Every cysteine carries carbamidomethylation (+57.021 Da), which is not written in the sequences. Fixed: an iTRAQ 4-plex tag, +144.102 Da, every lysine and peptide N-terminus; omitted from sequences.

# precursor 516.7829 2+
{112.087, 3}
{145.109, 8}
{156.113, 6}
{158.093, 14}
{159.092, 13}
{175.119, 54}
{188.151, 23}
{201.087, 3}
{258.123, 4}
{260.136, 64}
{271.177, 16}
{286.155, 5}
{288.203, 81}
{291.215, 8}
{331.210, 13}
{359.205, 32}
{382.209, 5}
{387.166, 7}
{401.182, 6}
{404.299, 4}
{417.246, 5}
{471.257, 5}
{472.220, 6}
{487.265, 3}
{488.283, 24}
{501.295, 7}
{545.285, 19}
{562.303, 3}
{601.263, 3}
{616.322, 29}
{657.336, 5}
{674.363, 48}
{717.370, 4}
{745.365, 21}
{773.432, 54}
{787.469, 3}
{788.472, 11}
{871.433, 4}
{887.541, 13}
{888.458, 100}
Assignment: DVWAELR [confident]
Modified residues: only the fixed ones | Elemental formula: C44[13C]3H73N12[15N]O13 | Theoretical neutral mass: 1031.5522 Da | Backbone bonds with an ion: 6 of 6 | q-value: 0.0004 | Protein's organism: Mus musculus | Neutral mass: 1031.551 Da | Residues whose order the peaks leave open: none
Interpreted peaks: 112.09 (imm. R-NH3), 145.11 (whole tag), 158.09 (y1-NH3), 159.09 (imm. W), 175.12 (y1), 201.09 (internal-AE), 258.12 (internal-WA), 260.14 (b1), 271.18 (y2-NH3), 286.16 (internal-VW), 288.20 (y2), 331.21 (a2), 359.21 (b2), 387.17 (internal-WAE), 417.25 (y3), 471.26 (y4-NH3), 488.28 (y4), 545.29 (b3), 616.32 (b4), 657.34 (y5-NH3), 674.36 (y5), 717.37 (a5), 745.37 (b5), 773.43 (y6)

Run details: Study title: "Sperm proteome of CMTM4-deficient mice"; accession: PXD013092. Sample species: Mus musculus. The protein sample was treated with trypsin for digestion. Acquired on Q Exactive.